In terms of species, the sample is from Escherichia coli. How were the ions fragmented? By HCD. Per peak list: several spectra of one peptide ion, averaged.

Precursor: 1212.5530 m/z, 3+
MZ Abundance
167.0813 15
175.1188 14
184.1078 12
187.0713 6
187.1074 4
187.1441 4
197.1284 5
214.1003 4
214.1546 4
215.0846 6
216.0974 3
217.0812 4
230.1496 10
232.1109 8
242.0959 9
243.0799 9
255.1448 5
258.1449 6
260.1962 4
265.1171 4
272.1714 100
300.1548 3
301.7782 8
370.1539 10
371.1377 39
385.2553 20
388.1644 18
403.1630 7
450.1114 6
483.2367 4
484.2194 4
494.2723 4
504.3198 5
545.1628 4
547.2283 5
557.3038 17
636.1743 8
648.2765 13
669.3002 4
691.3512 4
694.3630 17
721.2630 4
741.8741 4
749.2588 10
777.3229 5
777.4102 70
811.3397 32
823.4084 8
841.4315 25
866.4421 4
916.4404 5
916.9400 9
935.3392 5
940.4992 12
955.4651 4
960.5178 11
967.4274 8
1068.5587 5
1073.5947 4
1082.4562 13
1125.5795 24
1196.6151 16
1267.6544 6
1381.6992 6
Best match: LH(+79.97)H(+79.97)IWNVPFQMQIGEYTNAAGQVFHGDIPR
Reliability: 99%
Could also be: none found
Mods: phosphorylation on H2 and phosphorylation on H3
Chemical formula: C159H233N45O48P2S
Protein's organism: Escherichia coli
Stretches of unproven order: L1-I13, G14-E15, G26-D27
Identified fragments: y1 = 175.1188 | y2-NH3 = 255.1448 | y2 = 272.1714 | IGE internal = 300.1548 | y3 = 385.2553 | QMQ internal = 388.1644 | y5 = 557.3038 | y13²⁺ = 691.3512 | y6 = 694.3630 | y14²⁺ = 741.8741 | y15²⁺ = 823.4084 | y7 = 841.4315 | y17²⁺ = 916.4404 | y17²⁺ 13C = 916.9400 | y8 = 940.4992 | y9 = 1068.5587 | y10 = 1125.5795 | y11 = 1196.6151 | y12 = 1267.6544 | y13 = 1381.6992